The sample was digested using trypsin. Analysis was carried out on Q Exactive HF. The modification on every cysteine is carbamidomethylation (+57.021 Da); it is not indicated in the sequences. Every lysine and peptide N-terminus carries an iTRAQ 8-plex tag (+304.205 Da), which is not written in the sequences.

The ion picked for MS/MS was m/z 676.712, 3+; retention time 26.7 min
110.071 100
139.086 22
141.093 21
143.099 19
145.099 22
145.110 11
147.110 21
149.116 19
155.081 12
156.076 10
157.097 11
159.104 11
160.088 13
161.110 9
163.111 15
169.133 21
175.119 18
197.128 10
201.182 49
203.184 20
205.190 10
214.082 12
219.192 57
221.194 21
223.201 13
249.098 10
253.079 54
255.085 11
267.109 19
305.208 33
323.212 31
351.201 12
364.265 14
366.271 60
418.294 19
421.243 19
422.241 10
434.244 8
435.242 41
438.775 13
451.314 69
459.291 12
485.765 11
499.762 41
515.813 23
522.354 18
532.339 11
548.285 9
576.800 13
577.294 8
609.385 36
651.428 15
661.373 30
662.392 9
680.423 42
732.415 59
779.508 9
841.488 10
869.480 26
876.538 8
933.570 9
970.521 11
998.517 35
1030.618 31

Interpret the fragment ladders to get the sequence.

Precursor neutral mass is 2027.114 Da (m/z 676.712, charge state 3+).

In the y series, reading runs from the C-terminus and begins at water plus a proton (19.018):
y1 451.314: +432.296 = K(+304.21)
y2 522.354: +71.040 = A
y3 609.385: +87.031 = S
y4 680.423: +71.038 = A
y6 876.538: +196.115 = a gap that fits P + V (order open)
y7 933.570: +57.032 = G
y8 1030.618: +97.048 = P
Subtract the last y ion from the whole peptide (MH+): 997.50 = an unread stretch

The b-ion series, read from the N-terminus, with a start of 1.007 (one proton):
b1 418.294: +417.287 = L/I with the terminal +304.21
b2 532.339: +114.045 = N
b4 732.415: +200.076 = a gap that fits A + E (order open)
b5 869.480: +137.065 = H
b6 998.517: +129.037 = E

These singly charged ions give only part of the sequence: LN[200.076]HEPG[196.115]ASAK. Any L could be I.

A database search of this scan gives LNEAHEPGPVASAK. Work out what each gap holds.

EA weighs 200.080, for the gap of 200.076.
PV weighs 196.121, for the gap of 196.115.
Peptide mass: 2027.126 Da (calculated).

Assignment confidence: very high, 99%
Marked peaks:
mz,ion
110.071,immonium H
155.081,PG internal
169.133,PV-CO internal
197.128,PV internal
249.098,HE-H2O internal
267.109,HE internal
351.201,PGPV internal
418.294,b1
422.241,PGPVA internal
435.242,b5++
438.775,y6++
451.314,y1
499.762,b6++
515.813,y8++
522.354,y2
532.339,b2
548.285,b7++
576.800,b8++
609.385,y3
680.423,y4
732.415,b4
869.480,b5
876.538,y6
933.570,y7
970.521,a6
998.517,b6
1030.618,y8